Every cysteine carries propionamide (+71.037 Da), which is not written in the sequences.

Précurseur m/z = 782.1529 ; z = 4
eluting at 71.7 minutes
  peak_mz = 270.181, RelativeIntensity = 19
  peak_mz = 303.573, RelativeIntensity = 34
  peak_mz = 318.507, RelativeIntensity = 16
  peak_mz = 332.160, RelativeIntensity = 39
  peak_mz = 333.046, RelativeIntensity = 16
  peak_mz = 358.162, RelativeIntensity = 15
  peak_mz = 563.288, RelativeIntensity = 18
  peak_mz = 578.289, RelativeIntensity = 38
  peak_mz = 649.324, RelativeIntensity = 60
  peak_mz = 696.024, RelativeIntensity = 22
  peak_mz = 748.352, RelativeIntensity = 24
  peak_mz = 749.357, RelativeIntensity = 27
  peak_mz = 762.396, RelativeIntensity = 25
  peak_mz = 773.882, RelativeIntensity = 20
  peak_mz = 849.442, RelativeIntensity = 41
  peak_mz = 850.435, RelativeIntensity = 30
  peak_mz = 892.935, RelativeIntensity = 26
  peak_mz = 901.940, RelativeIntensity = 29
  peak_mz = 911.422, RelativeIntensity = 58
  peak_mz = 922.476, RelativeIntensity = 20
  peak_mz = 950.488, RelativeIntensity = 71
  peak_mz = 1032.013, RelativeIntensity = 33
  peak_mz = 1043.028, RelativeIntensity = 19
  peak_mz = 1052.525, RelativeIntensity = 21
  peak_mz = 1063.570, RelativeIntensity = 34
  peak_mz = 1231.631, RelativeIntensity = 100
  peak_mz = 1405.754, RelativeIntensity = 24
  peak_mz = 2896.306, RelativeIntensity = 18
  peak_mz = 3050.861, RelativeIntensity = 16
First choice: LDKFAAEHTIFASN[Deamidated]TSSLQITSLANSTTR 0.65
Measured neutral mass: 3124.582 Da
Fragment ions: 578.289 (y5), 649.324 (y6 +A), 849.442 (y8 +SL), 950.488 (y9 +T), 1063.570 (y10 +I), 773.882 (b14²⁺), 1032.013 (b19²⁺)

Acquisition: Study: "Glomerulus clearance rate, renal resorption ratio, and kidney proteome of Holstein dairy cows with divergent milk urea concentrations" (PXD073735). Sample from Bos taurus. Recorded for this sample: strain: German Holstein; material: kidney cortex and medulla; medium: total mixed ration, 15% crude protein. Enzyme: trypsin. The measurements were made on Q Exactive HF.